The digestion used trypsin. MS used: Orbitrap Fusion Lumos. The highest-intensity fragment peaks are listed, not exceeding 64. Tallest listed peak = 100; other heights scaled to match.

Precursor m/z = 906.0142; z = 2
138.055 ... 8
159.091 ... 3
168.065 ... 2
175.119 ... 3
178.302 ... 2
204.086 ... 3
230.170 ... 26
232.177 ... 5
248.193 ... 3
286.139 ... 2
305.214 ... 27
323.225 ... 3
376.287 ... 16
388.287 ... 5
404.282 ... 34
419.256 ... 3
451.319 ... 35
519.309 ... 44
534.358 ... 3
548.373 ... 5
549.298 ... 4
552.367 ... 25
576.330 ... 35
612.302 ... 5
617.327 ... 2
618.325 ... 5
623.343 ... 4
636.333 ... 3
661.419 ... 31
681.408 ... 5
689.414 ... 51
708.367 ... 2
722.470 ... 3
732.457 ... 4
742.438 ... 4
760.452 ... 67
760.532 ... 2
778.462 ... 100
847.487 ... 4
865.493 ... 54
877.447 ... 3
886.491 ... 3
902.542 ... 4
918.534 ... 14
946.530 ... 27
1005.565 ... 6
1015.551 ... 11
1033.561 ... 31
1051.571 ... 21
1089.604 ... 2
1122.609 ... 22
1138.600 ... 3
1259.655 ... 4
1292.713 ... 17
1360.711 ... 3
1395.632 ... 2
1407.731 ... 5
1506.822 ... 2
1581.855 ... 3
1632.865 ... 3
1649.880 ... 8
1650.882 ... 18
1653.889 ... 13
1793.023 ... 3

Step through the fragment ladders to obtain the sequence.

Since the precursor at m/z 906.0142 has charge 2+, its neutral mass is 1810.014 Da.

y series, C-terminal residue first, counted from water plus a proton (19.018):
y1 451.319: +432.301 = K(+304.21)
y2 552.367: +101.048 = T
y3 681.408: +129.041 = E
y4 778.462: +97.054 = P
y5 865.493: +87.031 = S
y6 1051.571: +186.078 = W
y7 1122.609: +71.038 = A
y9 1292.713: +170.104 = a gap consistent with A + V, or G + L/I
y10 1407.731: +115.018 = D
Last y ion to MH+: 403.29 = V with the terminal +304.21

From the N-terminus, the b series, with one proton (1.007) as its origin:
b1 404.282: +403.275 = V with the terminal +304.21
b2 519.309: +115.027 = D
b3 576.330: +57.021 = G
b4 689.414: +113.084 = L/I
b5 760.452: +71.038 = A
b6 946.530: +186.078 = W
b7 1033.561: +87.031 = S
b9 1259.655: +226.094 = a gap consistent with E + P
b10 1360.711: +101.056 = T
From the end of the b ladder to the whole peptide (MH+, less water): 432.30 = K(+304.21)

Result: [TMTpro]-VDGIAWSPETK[TMTpro], 1810.012 Da (calculated). The steps do not tell L from I, so the letters chosen there are not shown by the ladders.

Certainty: 99%
Fragment matches: 159.091 is Imm-W, 286.139 is internal DGI, 305.214 is whole tag, 376.287 is a1, 404.282 is b1, 451.319 is y1, 519.309 is b2, 534.358 is y2-H2O, 552.367 is y2, 576.330 is b3, 661.419 is a4, 681.408 is y3, 689.414 is b4, 732.457 is a5, 742.438 is b5-H2O, 760.452 is b5, 778.462 is y4, 847.487 is y5-H2O, 865.493 is y5, 918.534 is a6, 946.530 is b6, 1005.565 is a7, 1015.551 is b7-H2O, 1033.561 is b7, 1051.571 is y6, 1122.609 is y7, 1259.655 is b9, 1292.713 is y9, 1360.711 is b10, 1407.731 is y10